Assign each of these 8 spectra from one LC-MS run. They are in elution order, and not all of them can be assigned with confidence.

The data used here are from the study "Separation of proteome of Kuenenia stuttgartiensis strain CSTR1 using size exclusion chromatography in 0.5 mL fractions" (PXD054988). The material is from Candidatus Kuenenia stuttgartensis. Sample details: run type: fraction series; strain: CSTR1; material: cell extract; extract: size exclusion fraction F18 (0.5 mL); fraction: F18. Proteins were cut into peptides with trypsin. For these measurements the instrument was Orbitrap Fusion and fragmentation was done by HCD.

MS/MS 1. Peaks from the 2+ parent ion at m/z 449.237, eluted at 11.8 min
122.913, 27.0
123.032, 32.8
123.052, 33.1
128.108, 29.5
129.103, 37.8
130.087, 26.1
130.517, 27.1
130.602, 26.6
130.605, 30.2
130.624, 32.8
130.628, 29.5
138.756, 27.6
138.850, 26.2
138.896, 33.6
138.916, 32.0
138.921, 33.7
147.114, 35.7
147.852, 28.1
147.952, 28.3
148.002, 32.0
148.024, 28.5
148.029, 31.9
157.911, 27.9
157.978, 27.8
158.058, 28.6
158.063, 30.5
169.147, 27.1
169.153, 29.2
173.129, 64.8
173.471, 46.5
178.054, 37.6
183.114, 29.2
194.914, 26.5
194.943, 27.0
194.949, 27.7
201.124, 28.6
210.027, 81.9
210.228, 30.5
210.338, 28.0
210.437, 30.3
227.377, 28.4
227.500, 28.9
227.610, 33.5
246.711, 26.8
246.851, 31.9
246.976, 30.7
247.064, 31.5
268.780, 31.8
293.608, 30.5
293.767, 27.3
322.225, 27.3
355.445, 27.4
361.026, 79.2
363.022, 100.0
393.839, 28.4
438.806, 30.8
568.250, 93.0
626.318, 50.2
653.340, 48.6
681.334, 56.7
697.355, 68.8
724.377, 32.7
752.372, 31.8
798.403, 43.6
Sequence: VTASGATYK
Posterior probability: 0.85
Could also be: another sequence or form - 0.15
Calculated mass: 896.4603 Da
Matched intensity: 17%
Bond coverage: 4 of 8
From protein: Putative methanol dehydrogenase regulatory protein (moxR, Q1PVI8)
Species: Kuenenia stuttgartiensis
Order taken from the database: S4-Y8
Ions assigned: 697.355 y7 | 173.129 a2 | 626.318 y6 | 798.403 y8 | 129.103 y1-H2O | 147.114 y1 | 183.114 b2-H2O | 201.124 b2 | 130.087 y1-NH3

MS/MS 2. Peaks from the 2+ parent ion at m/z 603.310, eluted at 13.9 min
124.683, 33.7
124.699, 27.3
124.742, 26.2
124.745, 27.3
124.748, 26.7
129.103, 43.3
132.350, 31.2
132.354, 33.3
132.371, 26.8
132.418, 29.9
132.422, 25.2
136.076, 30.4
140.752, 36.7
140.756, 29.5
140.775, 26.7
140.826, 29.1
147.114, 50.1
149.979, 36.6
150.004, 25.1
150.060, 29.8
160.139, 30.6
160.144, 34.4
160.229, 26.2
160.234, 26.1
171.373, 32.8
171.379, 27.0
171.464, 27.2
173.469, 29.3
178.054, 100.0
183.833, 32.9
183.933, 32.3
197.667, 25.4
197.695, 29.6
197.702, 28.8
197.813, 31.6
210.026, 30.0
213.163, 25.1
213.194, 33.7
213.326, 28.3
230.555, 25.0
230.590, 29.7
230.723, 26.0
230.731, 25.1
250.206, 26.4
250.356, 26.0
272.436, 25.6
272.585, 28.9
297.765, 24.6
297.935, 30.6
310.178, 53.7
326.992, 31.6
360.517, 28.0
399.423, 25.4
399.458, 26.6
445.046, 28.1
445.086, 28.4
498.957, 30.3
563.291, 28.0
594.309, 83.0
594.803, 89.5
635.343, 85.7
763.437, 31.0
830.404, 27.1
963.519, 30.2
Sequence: QNAEKPDIYK
Posterior probability: 0.65
Could also be: another sequence or form - 0.35
Ions assigned: 594.803 p-NH3++ | 635.343 y5 | 594.309 p-H2O++ | 310.178 y2 | 147.114 y1 | 129.103 y1-H2O | 763.437 y6 | 136.076 immonium Y | 963.519 y8

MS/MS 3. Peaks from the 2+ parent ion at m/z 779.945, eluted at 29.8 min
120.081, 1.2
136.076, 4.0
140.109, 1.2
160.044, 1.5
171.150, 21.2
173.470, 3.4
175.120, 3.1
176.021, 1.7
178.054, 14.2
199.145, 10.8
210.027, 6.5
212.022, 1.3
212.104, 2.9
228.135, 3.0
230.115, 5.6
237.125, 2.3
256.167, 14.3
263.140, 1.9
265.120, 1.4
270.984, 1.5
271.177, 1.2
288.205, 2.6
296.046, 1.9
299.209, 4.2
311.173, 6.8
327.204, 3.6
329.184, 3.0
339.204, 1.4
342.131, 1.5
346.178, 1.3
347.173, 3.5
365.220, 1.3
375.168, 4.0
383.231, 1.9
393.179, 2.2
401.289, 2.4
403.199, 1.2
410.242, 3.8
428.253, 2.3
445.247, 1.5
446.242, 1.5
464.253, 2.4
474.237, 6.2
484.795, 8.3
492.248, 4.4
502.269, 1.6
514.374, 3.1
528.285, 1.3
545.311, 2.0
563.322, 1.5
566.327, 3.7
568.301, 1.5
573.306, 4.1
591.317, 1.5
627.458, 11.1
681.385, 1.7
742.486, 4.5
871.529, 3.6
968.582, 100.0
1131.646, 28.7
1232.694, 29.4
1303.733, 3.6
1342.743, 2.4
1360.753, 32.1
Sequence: no reliable match

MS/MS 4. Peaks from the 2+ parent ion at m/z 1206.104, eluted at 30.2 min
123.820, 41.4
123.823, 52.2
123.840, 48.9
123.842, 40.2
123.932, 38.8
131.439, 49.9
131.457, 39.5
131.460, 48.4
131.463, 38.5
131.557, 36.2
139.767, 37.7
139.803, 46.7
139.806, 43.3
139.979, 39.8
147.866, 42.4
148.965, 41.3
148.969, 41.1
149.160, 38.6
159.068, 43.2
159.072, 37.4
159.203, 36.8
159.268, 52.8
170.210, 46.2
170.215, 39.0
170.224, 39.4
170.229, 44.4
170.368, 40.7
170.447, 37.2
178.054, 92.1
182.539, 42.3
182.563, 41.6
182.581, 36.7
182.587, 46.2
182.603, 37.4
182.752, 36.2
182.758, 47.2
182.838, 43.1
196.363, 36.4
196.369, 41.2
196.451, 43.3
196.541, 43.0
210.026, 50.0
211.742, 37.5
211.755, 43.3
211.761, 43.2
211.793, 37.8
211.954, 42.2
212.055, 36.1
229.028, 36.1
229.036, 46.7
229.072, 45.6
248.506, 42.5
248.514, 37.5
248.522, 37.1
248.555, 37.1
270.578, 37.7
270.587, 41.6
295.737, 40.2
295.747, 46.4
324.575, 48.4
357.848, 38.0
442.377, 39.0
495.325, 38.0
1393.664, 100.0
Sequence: no reliable match

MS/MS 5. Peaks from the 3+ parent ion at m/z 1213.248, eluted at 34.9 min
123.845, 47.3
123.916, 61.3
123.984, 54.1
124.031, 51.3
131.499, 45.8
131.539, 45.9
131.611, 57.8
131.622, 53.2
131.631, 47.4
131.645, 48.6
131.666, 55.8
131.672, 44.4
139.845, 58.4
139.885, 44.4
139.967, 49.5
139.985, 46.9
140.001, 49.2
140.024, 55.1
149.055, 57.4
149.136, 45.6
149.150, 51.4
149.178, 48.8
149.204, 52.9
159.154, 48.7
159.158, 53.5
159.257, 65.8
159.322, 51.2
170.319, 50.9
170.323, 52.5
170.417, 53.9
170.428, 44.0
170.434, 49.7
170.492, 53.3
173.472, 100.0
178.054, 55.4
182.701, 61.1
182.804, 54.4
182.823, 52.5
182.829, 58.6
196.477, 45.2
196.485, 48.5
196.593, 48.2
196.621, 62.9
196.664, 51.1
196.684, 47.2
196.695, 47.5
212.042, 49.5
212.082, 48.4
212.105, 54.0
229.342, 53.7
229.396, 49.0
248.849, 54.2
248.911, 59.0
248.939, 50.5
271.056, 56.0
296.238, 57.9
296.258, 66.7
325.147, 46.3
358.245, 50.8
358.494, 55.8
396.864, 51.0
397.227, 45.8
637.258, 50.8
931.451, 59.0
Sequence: no confident match

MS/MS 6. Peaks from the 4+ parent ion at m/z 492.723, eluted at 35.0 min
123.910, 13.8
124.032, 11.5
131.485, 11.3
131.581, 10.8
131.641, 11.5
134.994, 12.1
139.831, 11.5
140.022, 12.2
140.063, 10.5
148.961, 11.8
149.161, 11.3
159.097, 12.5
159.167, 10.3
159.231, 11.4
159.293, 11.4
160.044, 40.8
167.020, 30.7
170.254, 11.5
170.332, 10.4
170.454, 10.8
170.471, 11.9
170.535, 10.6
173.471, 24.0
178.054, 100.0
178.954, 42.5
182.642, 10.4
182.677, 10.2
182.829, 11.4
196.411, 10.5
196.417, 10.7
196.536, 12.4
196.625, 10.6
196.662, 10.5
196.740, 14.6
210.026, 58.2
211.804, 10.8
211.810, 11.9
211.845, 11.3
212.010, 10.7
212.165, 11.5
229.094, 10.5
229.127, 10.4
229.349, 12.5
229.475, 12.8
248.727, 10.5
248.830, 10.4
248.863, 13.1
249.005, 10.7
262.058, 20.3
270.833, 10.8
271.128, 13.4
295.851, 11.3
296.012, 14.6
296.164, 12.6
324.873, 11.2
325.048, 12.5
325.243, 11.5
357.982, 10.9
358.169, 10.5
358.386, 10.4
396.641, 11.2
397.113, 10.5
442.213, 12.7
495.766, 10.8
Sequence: unassigned

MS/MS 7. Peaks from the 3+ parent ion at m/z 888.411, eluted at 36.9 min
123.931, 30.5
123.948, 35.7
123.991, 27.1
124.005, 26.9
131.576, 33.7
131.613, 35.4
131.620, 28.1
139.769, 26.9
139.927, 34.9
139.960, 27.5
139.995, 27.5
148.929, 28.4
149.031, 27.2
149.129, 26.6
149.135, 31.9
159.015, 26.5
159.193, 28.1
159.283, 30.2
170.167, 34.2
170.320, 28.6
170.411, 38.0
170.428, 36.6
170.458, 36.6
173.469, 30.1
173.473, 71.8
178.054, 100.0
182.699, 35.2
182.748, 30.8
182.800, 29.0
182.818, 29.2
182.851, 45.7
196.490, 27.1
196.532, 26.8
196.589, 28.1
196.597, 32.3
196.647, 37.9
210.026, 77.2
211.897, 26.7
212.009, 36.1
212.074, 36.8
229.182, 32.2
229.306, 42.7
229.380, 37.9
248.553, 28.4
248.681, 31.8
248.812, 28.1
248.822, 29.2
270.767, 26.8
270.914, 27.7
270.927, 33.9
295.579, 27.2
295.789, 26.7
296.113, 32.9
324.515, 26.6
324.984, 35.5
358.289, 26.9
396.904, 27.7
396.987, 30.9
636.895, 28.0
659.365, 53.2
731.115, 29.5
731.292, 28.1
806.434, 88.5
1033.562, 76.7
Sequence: NAEGDDSPATAQQDMVNIFGQWLR
Posterior probability: 0.60
Could also be: another sequence or form - 0.40
Ions assigned: 806.434 y6 | 1033.562 y8 | 659.365 y5

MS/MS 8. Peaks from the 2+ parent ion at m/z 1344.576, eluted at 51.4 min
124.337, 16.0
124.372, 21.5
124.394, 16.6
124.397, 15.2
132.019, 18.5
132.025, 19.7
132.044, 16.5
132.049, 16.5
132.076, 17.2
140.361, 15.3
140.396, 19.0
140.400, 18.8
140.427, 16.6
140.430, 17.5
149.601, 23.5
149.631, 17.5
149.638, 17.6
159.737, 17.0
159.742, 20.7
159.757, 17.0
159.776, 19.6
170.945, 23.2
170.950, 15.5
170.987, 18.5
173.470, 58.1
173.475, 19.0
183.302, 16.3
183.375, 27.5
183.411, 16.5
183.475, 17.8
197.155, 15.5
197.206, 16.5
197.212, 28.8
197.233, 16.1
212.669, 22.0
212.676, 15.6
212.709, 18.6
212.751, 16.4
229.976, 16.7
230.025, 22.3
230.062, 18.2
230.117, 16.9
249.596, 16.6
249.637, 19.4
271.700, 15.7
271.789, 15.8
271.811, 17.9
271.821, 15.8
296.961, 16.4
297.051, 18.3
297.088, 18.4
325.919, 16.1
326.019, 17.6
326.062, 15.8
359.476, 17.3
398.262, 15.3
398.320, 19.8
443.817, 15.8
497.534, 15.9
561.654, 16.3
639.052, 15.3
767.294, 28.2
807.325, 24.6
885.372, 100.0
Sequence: no confident match